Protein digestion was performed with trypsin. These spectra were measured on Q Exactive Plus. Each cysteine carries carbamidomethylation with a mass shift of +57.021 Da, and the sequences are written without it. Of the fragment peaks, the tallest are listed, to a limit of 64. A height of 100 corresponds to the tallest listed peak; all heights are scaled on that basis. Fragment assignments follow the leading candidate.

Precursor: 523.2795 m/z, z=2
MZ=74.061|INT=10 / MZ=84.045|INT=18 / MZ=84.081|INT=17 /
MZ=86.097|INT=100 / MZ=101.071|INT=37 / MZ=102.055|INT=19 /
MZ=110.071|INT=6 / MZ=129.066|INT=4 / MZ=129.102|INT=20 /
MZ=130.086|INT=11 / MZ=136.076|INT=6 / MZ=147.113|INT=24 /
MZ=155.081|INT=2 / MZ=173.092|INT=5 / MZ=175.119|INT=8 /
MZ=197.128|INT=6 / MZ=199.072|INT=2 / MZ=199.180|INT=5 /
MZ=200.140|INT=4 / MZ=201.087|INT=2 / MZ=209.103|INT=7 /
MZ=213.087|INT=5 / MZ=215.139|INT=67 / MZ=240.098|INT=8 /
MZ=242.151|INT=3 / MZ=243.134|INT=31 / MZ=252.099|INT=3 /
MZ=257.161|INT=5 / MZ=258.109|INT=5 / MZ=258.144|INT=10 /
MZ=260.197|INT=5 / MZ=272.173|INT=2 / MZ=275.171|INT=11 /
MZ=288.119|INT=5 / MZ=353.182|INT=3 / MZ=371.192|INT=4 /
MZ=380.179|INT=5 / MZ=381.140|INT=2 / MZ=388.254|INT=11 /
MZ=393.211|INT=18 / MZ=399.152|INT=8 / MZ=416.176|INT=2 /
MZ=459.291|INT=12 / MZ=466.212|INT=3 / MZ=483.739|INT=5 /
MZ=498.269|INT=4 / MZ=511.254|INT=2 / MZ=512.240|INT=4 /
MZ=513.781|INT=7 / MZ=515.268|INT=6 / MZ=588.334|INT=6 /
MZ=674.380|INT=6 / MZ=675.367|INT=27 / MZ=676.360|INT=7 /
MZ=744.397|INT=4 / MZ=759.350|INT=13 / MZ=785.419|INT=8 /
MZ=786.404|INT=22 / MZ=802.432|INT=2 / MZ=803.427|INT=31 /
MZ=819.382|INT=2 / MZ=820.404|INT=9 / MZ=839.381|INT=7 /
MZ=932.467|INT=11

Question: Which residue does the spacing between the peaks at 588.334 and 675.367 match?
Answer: A difference of 87.033 is observed; it matches serine (S), residue mass 87.032.

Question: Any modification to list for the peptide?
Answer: No modification to report.

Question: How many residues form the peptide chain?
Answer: Length: 9 residues.

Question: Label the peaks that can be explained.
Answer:
m/z 147.11: y1 +K
m/z 275.17: y2 +Q
m/z 388.25: y3 +L
m/z 459.29: y4 +A
m/z 588.33: y5 +E
m/z 675.37: y6 +S
m/z 803.43: y7 +Q
m/z 932.47: y8 +E
m/z 243.13: b2 +LE
m/z 371.19: b3 +Q
m/z 129.10: y1-H2O
m/z 130.09: y1-NH3
m/z 257.16: y2-H2O
m/z 258.14: y2-NH3
m/z 785.42: y7-H2O
m/z 786.40: y7-NH3
m/z 393.21: y7-H2O++
m/z 353.18: b3-H2O
m/z 215.14: a2
m/z 173.09: internal EA-CO
m/z 201.09: internal EA
m/z 240.10: internal EQ-H2O
m/z 242.15: internal LQ
m/z 258.11: internal EQ
m/z 288.12: internal SEA
m/z 416.18: internal QSEA
m/z 84.05: immonium E-H2O
m/z 84.08: immonium K-NH3
m/z 86.10: immonium L/I
m/z 101.07: immonium Q
m/z 102.06: immonium E

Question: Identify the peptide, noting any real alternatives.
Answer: {"LEQSEALQK": "99%"}